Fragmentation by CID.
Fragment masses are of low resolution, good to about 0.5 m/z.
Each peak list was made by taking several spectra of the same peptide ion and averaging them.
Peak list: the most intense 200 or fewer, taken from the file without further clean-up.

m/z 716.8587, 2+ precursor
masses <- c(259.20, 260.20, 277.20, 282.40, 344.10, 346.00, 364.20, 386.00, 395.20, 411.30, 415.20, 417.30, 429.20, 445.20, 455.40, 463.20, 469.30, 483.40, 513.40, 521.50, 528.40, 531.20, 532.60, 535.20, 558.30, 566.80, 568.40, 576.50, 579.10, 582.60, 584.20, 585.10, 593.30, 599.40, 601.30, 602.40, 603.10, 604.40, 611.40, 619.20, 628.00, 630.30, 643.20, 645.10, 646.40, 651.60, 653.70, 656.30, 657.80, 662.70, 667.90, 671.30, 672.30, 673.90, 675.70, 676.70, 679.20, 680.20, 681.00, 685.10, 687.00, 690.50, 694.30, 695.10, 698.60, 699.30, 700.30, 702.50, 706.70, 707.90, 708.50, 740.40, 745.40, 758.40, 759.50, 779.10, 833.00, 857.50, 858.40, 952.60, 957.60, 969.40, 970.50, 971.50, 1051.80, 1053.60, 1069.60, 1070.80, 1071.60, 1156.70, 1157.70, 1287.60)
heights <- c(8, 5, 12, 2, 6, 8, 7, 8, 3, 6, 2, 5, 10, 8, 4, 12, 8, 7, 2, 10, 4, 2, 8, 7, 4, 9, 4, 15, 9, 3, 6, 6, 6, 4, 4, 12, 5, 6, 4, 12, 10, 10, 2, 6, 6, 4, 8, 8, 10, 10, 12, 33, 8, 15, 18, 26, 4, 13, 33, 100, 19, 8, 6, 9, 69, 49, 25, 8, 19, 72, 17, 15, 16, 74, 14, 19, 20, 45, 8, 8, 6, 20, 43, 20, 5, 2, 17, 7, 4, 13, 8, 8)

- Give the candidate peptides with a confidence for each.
  - M[+15.9949]ESVLVSAHTSAGK [0.99]

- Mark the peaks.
  259.20 -> b_2-18; 277.20 -> b_2; 346.00 -> b_3-18; 364.20 -> b_3; 429.20 -> y_9(2+); 463.20 -> b_4 or y_5; 558.30 -> b_5-18; 576.50 -> b_5; 579.10 -> y_12(2+); 671.30 -> y_7; 672.30 -> y_7 iso1; 707.90 -> prec-18(2+); 740.40 -> y_8-18; 758.40 -> y_8; 759.50 -> y_8 iso1; 857.50 -> y_9; 858.40 -> y_9 iso1; 970.50 -> y_10 or b_9; 1053.60 -> b_10-18; 1069.60 -> y_11; 1156.70 -> y_12; 1157.70 -> y_12 iso1

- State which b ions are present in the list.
  b2, b3 and b5.

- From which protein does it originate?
  Uncharacterized helicase C17H9.02 (SPAC17H9.02, O13799), residues 140 to 153.